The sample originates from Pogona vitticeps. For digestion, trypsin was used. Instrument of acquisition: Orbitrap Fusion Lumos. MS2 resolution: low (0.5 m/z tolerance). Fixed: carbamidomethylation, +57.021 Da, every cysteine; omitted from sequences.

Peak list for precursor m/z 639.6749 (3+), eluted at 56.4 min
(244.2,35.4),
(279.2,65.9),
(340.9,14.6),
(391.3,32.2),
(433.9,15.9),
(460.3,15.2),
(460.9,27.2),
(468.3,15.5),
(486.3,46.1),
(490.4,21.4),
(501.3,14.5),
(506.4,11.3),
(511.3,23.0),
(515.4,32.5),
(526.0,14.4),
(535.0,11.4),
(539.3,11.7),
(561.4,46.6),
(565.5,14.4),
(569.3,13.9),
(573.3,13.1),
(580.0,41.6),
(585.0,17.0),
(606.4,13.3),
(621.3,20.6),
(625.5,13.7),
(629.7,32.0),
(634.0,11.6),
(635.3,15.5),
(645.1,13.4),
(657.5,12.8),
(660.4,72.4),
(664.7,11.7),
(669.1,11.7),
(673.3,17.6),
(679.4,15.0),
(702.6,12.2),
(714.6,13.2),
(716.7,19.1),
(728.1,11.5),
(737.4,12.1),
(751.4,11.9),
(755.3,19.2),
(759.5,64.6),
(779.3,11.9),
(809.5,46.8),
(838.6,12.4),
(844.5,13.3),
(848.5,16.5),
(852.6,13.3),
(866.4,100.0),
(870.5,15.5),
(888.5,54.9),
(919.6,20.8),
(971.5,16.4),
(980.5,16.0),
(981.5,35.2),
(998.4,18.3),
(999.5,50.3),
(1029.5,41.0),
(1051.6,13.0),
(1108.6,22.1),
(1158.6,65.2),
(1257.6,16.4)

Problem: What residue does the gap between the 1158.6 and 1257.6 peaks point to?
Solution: The two peaks differ by 99.0; this matches valine (V), residue mass 99.1.

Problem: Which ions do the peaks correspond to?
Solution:
244.2  y2
340.9  b6 2+
391.3  y3
433.9  b8 2+
468.3  b4-H2O
486.3  b4
490.4  y4
506.4  b9-H2O 2+
515.4  b9 2+
561.4  y5
580.0  b10 2+
629.7  b11 2+
634.0  prec-H2O 3+
660.4  y6
714.6  b13 2+
716.7  y13 2+
759.5  y7
809.5  b7
866.4  b8
888.5  y8
1029.5  b9
1051.6  y9
1108.6  y10
1158.6  b10
1257.6  b11

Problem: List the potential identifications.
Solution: ERVTPPEGYEVVAVFPK [very strong]

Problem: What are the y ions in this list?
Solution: y2, y3, y4, y5, y6, y7, y8, y9, y10 and y13.

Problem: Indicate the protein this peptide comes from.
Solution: PDZ and LIM domain protein 1 (PDLIM1, A0A6J0UUS3), residues 313 to 329.

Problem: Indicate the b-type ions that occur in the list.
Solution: b4, b6, b7, b8, b9, b10, b11 and b13.

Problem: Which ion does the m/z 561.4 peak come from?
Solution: At m/z 561.4: y5, corresponding to the last 5 residues (AVFPK), charge 1+.